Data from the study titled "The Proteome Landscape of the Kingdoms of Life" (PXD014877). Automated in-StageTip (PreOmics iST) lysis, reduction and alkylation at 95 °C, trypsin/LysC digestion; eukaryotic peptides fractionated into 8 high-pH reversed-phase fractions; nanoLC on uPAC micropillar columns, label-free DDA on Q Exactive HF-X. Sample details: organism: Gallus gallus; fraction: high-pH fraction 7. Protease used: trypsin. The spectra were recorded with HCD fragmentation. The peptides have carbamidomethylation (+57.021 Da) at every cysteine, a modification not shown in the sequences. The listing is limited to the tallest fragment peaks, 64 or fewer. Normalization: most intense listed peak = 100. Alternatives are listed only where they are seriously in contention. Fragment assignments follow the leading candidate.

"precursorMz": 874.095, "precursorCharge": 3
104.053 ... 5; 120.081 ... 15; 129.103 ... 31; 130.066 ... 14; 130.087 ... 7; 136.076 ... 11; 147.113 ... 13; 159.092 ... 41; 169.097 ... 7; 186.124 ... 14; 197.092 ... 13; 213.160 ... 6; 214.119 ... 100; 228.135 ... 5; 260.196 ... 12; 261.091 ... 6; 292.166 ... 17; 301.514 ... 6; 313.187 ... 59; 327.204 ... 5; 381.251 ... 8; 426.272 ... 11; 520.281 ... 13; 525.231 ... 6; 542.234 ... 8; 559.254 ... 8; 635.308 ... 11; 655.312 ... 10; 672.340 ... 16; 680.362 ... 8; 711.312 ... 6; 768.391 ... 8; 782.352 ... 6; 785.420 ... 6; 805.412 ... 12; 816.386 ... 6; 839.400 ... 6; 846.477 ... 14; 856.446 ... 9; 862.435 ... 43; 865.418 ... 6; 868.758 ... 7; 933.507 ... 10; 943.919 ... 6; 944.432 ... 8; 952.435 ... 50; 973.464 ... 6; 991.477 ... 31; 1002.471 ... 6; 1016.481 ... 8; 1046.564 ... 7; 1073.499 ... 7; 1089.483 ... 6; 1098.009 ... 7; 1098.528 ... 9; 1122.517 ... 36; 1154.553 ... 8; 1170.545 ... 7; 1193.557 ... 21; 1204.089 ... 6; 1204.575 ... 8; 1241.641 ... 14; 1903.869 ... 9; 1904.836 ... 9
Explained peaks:
| m/z | ion |
|---|---|
| 147.113 | y1 +K |
| 260.196 | y2 +I |
| 520.281 | y4 +ME |
| 635.308 | y5 +D |
| 805.412 | y7 +GL |
| 862.435 | y8 +G |
| 991.477 | y9 +E |
| 1122.517 | y10 +M |
| 1193.557 | y11 +A |
| 1903.869 | y17 |
| 952.435 | y17 2+ |
| 1016.481 | y18 2+ +K |
| 1098.009 | y19 2+ +Y |
| 1154.553 | y20 2+ +I |
| 1204.089 | y21 2+ +V |
| 214.119 | b2 +VN |
| 313.187 | b3 +V |
| 426.272 | b4 +I |
| 129.103 | y1-H2O |
| 130.087 | y1-NH3 |
| 973.464 | y9-H2O |
| 943.919 | y17-NH3 2+ |
| 197.092 | b2-NH3 |
| 186.124 | a2 |
| 213.160 | internal-VI |
| 228.135 | internal-GGL |
| 261.091 | internal-ME |
| 292.166 | internal-YK |
| 327.204 | internal-NVI |
| 525.231 | internal-PPSEN |
| 711.312 | internal-PPSENW |
| 104.053 | immonium M |
| 136.076 | immonium Y |
| 159.092 | immonium W |
Peptide call: VNVIYKPPSENWAMEGGLDMEIK [99%]
Modified residues: none; Matched intensity: 71%; Backbone bonds with an ion: 14 of 22; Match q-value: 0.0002; Protein match: DNA (cytosine-5)-methyltransferase 1 (DNMT1, Q92072)